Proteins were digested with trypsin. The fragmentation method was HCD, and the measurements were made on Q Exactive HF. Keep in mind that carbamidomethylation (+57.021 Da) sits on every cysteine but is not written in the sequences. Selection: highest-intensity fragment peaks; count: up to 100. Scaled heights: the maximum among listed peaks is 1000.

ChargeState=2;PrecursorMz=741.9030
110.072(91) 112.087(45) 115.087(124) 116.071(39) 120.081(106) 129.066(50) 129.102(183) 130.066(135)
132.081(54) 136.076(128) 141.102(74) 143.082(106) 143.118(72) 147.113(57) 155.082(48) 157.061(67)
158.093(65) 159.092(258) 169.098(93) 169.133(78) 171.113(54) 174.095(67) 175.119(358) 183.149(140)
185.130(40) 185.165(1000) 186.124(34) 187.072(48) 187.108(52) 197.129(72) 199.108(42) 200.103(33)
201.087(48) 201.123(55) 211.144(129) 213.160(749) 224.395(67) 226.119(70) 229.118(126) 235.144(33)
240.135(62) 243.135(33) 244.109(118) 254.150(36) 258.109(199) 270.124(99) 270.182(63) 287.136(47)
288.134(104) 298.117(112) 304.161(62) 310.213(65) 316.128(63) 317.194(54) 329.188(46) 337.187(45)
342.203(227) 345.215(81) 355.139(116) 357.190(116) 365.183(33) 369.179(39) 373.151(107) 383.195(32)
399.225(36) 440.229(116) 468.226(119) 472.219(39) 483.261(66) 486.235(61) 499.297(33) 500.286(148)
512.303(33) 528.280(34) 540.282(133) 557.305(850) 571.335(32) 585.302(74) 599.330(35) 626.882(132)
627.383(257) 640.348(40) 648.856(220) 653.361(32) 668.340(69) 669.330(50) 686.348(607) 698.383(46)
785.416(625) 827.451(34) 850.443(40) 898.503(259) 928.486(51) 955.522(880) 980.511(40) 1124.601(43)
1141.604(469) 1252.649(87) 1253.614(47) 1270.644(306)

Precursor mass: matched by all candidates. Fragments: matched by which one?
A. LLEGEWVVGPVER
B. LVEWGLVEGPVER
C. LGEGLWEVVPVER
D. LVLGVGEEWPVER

It's B: LVEWGLVEGPVER.

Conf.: near certain
Peak annotations: a2 = 185.165, y9 = 955.522, y5 = 557.305, b2 = 213.160, y7 = 785.416, y6 = 686.348, y10 = 1141.604, y1 = 175.119, y11 = 1270.644, y8 = 898.503, imm. W = 159.092, b3 = 342.203, y4 = 500.286, y5-NH3 = 540.282, int(VE) = 229.118, int(WG) = 244.109, int(WGL) = 357.190, int(EWG-H2O) = 355.139, int(EW-H2O) = 298.117, int(EWG) = 373.151, int(EW-CO) = 288.134, int(PV-CO) = 169.133, b5 = 585.302, int(PV) = 197.129, int(GL-CO) = 143.118, y6-H2O = 668.340, y4-NH3 = 483.261, y1-NH3 = 158.093, int(GLV) = 270.182, int(EW) = 316.128, y2 = 304.161, int(EWGL) = 486.235, int(VE-CO) = 201.123, int(GL) = 171.113, int(GP) = 155.082, int(EG) = 187.072, y2-NH3 = 287.136, y11-NH3 = 1253.614, b6 = 698.383, imm. R-NH3 = 112.087, int(VEWG) = 472.219, int(GPV) = 254.150, int(GLVE) = 399.225, b4 = 528.280, int(VEGP) = 383.195